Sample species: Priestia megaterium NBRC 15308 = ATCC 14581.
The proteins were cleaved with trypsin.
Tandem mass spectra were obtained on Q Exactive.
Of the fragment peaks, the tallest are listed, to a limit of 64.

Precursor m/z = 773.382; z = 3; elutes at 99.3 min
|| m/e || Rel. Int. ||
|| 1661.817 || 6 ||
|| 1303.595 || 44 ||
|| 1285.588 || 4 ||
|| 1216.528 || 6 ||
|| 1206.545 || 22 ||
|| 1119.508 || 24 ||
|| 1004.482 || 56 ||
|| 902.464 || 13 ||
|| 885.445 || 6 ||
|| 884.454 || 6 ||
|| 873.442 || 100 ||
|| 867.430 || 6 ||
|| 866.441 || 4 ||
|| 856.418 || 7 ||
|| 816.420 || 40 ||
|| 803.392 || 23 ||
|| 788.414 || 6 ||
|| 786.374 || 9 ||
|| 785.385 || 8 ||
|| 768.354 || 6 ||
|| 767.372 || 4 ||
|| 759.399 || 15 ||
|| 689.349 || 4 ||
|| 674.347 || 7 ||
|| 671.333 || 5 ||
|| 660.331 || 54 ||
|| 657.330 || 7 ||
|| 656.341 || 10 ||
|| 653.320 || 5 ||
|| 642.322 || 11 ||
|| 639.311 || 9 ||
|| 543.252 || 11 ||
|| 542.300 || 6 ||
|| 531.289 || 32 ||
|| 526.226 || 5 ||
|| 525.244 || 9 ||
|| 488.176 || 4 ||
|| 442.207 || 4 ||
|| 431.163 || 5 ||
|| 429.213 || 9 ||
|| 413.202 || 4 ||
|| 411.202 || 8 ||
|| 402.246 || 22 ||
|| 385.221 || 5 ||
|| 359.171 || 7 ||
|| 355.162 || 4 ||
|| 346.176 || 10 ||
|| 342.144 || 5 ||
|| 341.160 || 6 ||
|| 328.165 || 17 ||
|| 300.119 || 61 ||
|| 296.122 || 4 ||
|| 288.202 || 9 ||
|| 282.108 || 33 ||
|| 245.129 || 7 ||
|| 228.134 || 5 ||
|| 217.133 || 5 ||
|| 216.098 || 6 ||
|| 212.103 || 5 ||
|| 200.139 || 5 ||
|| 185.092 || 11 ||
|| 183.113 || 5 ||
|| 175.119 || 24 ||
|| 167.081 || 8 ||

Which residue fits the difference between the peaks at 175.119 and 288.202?
A difference of 113.083 is observed; it matches leucine or isoleucine (L/I), residue mass 113.084.

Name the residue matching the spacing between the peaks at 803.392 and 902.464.
A gap of 99.072 fits valine (V), residue mass 99.068.

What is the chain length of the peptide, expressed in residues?
Length: 21 residues.

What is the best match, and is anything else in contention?
NPFTTIEVLPSDMGGVEENLR - very high

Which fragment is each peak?
167.081 is PS-H2O internal; 175.119 is y1; 185.092 is PS internal; 200.139 is NL-CO internal; 212.103 is b2; 217.133 is PF-CO internal; 228.134 is NL internal; 245.129 is PF internal; 282.108 is PSD-H2O internal; 288.202 is y2; 300.119 is PSD internal; 328.165 is PFT-H2O internal; 341.160 is b3-H2O; 342.144 is b3-NH3; 346.176 is PFT internal; 359.171 is b3; 385.221 is y3-NH3; 402.246 is y3; 413.202 is LPSD internal; 442.207 is b4-H2O; 531.289 is y4; 543.252 is b5-H2O; 642.322 is y5-H2O; 656.341 is b6-H2O; 657.330 is b6-NH3; 660.331 is y5; 674.347 is b6; 689.349 is PFTTIE internal; 759.399 is y6; 767.372 is precursor-H2O³⁺; 785.385 is b7-H2O; 803.392 is b7; 816.420 is y7; 856.418 is y8-NH3; 873.442 is y8; 884.454 is b8-H2O; 902.464 is b8; 1004.482 is y9; 1119.508 is y10; 1206.545 is y11; 1285.588 is y12-H2O; 1303.595 is y12

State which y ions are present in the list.
y1, y2, y3, y4, y5, y6, y7, y8, y9, y10, y11 and y12.

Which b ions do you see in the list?
b2, b3, b6, b7 and b8.

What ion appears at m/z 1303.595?
The peak at m/z 1303.595 is assigned to y12, which represents the last 12 residues (PSDMGGVEENLR), charge 1+.